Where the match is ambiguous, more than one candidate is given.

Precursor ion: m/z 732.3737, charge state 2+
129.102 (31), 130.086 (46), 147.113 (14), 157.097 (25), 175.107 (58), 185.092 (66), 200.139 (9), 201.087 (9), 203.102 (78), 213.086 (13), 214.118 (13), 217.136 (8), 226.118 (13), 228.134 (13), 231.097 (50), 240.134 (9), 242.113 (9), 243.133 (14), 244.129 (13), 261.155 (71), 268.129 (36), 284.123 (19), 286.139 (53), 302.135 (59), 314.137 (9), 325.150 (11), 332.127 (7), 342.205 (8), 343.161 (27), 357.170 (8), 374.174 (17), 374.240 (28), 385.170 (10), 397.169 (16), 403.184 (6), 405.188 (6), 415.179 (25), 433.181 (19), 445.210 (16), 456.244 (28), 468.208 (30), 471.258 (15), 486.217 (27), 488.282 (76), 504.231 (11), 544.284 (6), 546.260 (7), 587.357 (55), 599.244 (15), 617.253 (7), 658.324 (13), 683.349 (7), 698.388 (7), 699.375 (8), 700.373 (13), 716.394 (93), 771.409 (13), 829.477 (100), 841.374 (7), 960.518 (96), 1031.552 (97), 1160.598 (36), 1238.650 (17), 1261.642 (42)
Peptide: TTTEAMIEVNINK (prob. 0.99)
Calculated mass: 1462.7337 Da; Mass error: -0.6 ppm; Intensity explained: 83%; Bond coverage: 11 of 12; Neutral mass: 1462.733 Da; Residues whose order the peaks leave open: none
Ion assignments: y1 = 147.113; y2 = 261.155; y3 = 374.240; y4 = 488.282; y5 = 587.357; y6 = 716.394; y7 = 829.477; y8 = 960.518; y9 = 1031.552; y10 = 1160.598; y11 = 1261.642; b2 = 203.102; b5 = 504.231; y1-H2O = 129.102; y1-NH3 = 130.086; y2-NH3 = 244.129; y4-NH3 = 471.258; y6-H2O = 698.388; b2-H2O = 185.092; b3-H2O = 286.139; b4-H2O = 415.179; b5-H2O = 486.217; b6-H2O = 617.253; a2 = 175.107; int(NI-CO) = 200.139; int(EA) = 201.087; int(TE-H2O) = 213.086; int(VN) = 214.118; int(NI) = 228.134; int(TE) = 231.097; int(IE) = 243.133; int(TEA-H2O) = 284.123; int(TEA) = 302.135; int(EVN-H2O) = 325.150; int(EAM) = 332.127; int(IEV) = 342.205; int(EVN) = 343.161; int(MIE) = 374.174; int(TTEA) = 403.184; int(EAMI) = 445.210; int(IEVN) = 456.244

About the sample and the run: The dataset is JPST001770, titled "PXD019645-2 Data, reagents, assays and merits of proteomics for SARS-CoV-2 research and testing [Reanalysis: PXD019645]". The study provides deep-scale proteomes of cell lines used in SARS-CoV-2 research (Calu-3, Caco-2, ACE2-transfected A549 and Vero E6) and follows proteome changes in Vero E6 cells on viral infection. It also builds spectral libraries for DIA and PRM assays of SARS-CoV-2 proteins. Proteolysis: trypsin. Note that the instrument was Orbitrap Fusion Lumos.